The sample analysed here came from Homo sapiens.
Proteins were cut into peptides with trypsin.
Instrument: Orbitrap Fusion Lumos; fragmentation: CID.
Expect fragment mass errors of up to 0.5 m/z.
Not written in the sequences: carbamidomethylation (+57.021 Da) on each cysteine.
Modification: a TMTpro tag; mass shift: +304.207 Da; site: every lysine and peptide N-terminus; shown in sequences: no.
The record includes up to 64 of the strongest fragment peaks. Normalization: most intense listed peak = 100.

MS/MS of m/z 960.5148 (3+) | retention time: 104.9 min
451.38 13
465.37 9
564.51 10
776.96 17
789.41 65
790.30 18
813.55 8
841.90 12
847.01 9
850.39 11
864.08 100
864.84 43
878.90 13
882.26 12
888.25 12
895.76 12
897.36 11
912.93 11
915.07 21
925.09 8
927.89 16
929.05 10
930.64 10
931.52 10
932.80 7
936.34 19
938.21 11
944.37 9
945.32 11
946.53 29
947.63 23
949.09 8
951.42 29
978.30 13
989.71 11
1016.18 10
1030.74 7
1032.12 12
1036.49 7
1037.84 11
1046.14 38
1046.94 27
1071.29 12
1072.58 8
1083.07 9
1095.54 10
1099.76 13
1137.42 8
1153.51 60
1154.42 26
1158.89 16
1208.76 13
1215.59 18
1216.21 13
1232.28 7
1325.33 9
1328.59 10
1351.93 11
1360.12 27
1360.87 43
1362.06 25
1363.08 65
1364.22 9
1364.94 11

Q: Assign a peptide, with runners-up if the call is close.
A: CWAQGMDGWRPLQSIPQLK [confident, 99%]

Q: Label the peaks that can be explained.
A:
451.38 → y1
465.37 → b1
564.51 → y2
776.96 → b10++
789.41 → y4
790.30 → y4 iso1
850.39 → b4
864.08 → y12++
882.26 → b12++
989.71 → y6 or b14++
1046.14 → b15++
1099.76 → y7-H2O
1153.51 → b7
1154.42 → b7 iso1
1158.89 → b17++
1215.59 → b18++